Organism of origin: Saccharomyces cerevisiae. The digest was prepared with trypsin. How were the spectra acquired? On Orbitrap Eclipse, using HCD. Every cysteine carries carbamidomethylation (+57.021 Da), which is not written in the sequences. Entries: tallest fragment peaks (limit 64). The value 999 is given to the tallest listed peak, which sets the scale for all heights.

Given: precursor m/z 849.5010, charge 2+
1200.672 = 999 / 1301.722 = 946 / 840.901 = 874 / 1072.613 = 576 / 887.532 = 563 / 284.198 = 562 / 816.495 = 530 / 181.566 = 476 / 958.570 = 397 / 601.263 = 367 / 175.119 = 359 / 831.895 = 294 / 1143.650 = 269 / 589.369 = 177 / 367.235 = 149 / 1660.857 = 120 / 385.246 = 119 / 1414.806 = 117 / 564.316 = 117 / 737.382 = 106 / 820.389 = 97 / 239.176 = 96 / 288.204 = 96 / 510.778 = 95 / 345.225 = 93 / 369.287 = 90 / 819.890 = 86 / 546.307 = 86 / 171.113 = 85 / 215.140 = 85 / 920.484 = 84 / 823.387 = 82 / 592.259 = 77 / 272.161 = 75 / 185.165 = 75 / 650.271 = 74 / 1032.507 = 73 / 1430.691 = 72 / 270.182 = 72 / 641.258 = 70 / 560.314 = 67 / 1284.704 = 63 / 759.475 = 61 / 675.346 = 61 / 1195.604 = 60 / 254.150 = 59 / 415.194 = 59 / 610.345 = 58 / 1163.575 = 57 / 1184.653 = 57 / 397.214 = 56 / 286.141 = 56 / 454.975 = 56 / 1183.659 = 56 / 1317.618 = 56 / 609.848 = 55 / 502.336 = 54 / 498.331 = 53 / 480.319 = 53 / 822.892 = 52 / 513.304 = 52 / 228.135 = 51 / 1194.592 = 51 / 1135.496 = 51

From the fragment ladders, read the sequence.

Neutral precursor mass: 1696.987 Da, from m/z 849.5010 at charge 2+.

y-ion series, C-terminus onward, starting at 19.018 (water plus a proton):
y1 175.119: +156.101 = R
y2 288.204: +113.085 = L/I
y4 502.336: +214.132 = a gap that fits L/I + T (order open)
y5 589.369: +87.033 = S
y(n) 759.475: +170.106 = a gap that fits A + V, or G + L/I (order open)
y(n) 816.495: +57.020 = G
y(n) 887.532: +71.037 = A
y(n) 958.570: +71.038 = A
y(n) 1072.613: +114.043 = N
y(n) 1143.650: +71.037 = A
y(n) 1200.672: +57.022 = G
y(n) 1301.722: +101.050 = T
y(n) 1414.806: +113.084 = L/I
From: last y ion; to: whole peptide (MH+); difference: 283.19 = residues left unassigned

b ladder as read from the N-terminus, with a proton (1.007) as the base:
b2 171.113: +170.106 = a gap that fits A + V, or G + L/I (order open)
b3 284.198: +113.085 = L/I
b5 498.331: +214.133 = a gap that fits L/I + T (order open)

What the steps support is {170.106}LLTGANAAG{170.106}S{214.132}LR; they leave the rest open. Mass does not tell L from I, so L stands for either.

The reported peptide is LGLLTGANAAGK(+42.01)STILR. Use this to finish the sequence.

170.106 Da is LG, whose residues add up to 170.106.
170.106 Da is K(+42.01), whose residues add up to 170.106.
214.132 Da is TI, whose residues add up to 214.132.
Calculated mass 1696.984 Da; observed 1696.987 Da.

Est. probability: 0.99
Peaks accounted for:
y(12): 1200.672
y(13): 1301.722
y(10): 1072.613
y(8): 887.532
b(3): 284.198
y(7): 816.495
y(9): 958.570
y(1): 175.119
y(11): 1143.650
y(5): 589.369
GLLT internal: 385.246
y(14): 1414.806
y(2): 288.204
b(2): 171.113
LT internal: 215.140
LTG internal: 272.161
y(13)-NH3: 1284.704
y(6): 759.475
LTG-H2O internal: 254.150
y(4): 502.336
b(5): 498.331
b(5)-H2O: 480.319
GK(+42.01) internal: 228.135